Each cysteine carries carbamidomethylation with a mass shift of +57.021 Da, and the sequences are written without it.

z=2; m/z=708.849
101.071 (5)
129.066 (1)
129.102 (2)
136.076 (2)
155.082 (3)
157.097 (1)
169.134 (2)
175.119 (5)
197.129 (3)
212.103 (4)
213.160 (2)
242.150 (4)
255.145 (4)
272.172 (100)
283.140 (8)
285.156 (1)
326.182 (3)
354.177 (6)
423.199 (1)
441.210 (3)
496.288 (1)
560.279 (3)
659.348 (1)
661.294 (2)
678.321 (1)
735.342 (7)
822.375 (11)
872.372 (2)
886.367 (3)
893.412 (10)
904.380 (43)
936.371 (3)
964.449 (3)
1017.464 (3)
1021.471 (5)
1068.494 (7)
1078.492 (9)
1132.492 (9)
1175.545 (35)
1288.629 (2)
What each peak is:
* 272.172 = y2
* 1175.545 = y12
* 822.375 = y7
* 893.412 = y8
* 1078.492 = y11
* 283.140 = internal PGGA
* 735.342 = y6
* 354.177 = internal PGGAA
* 175.119 = y1
* 1021.471 = y10
* 101.071 = a2
* 212.103 = internal PGG
* 255.145 = y2-NH3
* 242.150 = b3
* 155.082 = internal PG
* 964.449 = y9
* 441.210 = internal PGGAAS
* 136.076 = Y immonium
* 1288.629 = y13
* 661.294 = y5-NH3
* 678.321 = y5
* 129.066 = b2
Best candidate: GALPGGAASGYQDPR, 0.99
Modifications: none | Elemental formula: C60H93N19O21 | Monoisotopic mass: 1415.6793 Da | Share of listed intensity explained: 72% | Residues the ladder does not order: G1-A2, Y11-D13

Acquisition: This one is from Nicotiana benthamiana. Conditions of this sample: material: leaf; extract: streptavidin-enriched biotinylated proteins; treatment: biotin labelling; method: Q Exactive HF, top7; pooled peak list. The proteins underwent trypsin digestion. Charge deconvolution was applied to those fragments whose charge was readable.